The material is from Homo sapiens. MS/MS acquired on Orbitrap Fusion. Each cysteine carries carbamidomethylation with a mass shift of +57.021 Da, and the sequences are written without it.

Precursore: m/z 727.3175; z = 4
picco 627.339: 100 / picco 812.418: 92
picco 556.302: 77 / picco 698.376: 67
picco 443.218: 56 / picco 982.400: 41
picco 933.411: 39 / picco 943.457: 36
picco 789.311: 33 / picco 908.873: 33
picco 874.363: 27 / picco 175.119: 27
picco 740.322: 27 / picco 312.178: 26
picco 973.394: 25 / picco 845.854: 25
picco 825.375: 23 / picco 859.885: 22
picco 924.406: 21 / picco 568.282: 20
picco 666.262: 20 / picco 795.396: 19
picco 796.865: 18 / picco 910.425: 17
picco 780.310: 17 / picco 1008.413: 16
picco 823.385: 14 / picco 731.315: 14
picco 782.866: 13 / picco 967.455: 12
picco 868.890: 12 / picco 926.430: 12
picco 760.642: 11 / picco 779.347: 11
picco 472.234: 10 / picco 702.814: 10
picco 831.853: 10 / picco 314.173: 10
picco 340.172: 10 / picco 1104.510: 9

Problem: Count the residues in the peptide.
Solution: 27 residues in total.

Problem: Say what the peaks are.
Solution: 627.339: y5 | 812.418: y7 | 556.302: y4 | 698.376: y6 | 443.218: y3 | 982.400: b19^2 | 933.411: b19-H3PO4^2 | 943.457: y8 | 789.311: b15^2 | 908.873: b18-H2O^2 | 874.363: b17^2 | 175.119: y1 | 740.322: b15-H3PO4^2 | 312.178: y2 | 973.394: b19-H2O^2 | 845.854: b16^2 | 825.375: b17-H3PO4^2 | 568.282: b6-H3PO4 | 666.262: b6 | 796.865: b16-H3PO4^2 | 780.310: b15-H2O^2 | 1008.413: b9 | 967.455: b10-H3PO4 | 868.890: b18-H3PO4^2 | 926.430: y8-NH3 | 760.642: b22^3 | 779.347: b7 | 472.234: y8^2 | 314.173: y5^2 | 340.172: b4-H3PO4 | 1104.510: b11-H3PO4

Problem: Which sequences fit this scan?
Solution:
1. RGGS(ph)LDINDGHCGTGLGSEMNAALMHR - 99%

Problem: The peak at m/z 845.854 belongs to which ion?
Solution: Ion: b16^2. m/z: 845.854. Corresponds to the first 16 residues (RGGSLDINDGHCGTGL), charge 2+.

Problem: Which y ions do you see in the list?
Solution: y1, y2, y3, y4, y5, y6, y7 and y8.

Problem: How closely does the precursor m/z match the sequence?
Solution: Theoretical m/z 727.3178; mass error -0.3 ppm.

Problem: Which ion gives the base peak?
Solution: Ion: y5. m/z: 627.339. Corresponds to the last 5 residues (ALMHR), charge 1+.